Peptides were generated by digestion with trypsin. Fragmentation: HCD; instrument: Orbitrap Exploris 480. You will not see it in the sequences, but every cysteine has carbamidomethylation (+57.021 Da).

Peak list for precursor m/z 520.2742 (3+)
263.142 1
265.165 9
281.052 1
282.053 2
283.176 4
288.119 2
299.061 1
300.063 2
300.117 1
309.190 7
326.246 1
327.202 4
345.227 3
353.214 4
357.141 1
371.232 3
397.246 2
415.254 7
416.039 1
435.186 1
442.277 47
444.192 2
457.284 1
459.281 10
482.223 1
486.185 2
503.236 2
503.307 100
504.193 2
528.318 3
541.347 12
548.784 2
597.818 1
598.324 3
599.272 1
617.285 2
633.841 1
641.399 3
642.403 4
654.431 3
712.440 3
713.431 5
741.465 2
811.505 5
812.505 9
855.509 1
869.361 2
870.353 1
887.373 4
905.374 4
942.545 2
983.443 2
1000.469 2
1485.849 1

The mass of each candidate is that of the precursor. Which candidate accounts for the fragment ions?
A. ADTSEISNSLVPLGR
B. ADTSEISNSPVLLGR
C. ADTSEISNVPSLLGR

Option: A; peptide: ADTSEISNSLVPLGR.

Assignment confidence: firm, 99%
What each peak is: y_4 (442.277), y_5 (541.347), b_9 (905.374), b_9-H2O (887.373), y_3 (345.227), y_6 (654.431), y_7^2 (371.232), y_10^2 (528.318), b_6 (617.285), y_7 (741.465), b_5 (504.193), y_9 (942.545), int SLVP (397.246), b_10-H2O (1000.469), b_5-H2O (486.185), b_3 (288.119), y_8 (855.509), b_6-H2O (599.272), b_4-H2O (357.141)
Likely also present: LIVAIAVNPK (2+), giving b_3 (326.246), y_6 (641.399), y_7 (712.440), y_8 (811.505)